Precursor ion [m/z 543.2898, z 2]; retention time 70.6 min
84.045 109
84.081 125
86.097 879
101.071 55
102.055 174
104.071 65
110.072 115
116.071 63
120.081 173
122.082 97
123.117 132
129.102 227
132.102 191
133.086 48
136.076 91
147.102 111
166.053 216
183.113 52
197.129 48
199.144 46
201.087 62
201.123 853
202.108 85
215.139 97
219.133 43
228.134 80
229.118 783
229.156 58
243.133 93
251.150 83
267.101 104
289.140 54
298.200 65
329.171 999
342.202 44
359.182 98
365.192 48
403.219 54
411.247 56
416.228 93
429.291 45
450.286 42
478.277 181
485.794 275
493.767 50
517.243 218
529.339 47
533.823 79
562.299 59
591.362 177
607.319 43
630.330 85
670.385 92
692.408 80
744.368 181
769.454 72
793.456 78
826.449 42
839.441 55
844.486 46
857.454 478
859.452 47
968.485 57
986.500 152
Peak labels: y1 +M[Oxidation] at 166.053, y2 +T at 267.101, y4 +HL at 517.243, y5 +I at 630.330, y6 +N at 744.368, y7 +L at 857.454, y8 +E at 986.500, b2 +VE at 229.118, b3 +L at 342.202, y7-64 at 793.456, y7-18 at 839.441, y8-18 at 968.485, a2 at 201.123, internal LT-18 at 197.129, internal LT at 215.139, internal LN at 228.134, internal EL at 243.133, internal IH at 251.150, internal NIH at 365.192, internal LNIH at 478.277, immonium E-18 at 84.045, immonium L/I at 86.097, immonium E at 102.055, immonium H at 110.072
Peptide call: VELNIHLTM[Oxidation]
Certainty: fairly confident, 90%
Molecular formula: C47H80N12O15S
Precursor error: +5.9 ppm
Explained intensity: 55%
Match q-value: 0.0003
Order not shown by the fragments: H6-L7

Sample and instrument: Species of origin: Homo sapiens. Sample details: strain: HMy2.C1R transfected with HLA-B*40:02; material: B lymphoblastoid cells; extract: HLA class I-bound peptides (W6/32 immunoaffinity, acid elution). Enzyme: none (no digestion step). Instrument and fragmentation method: Q Exactive, HCD.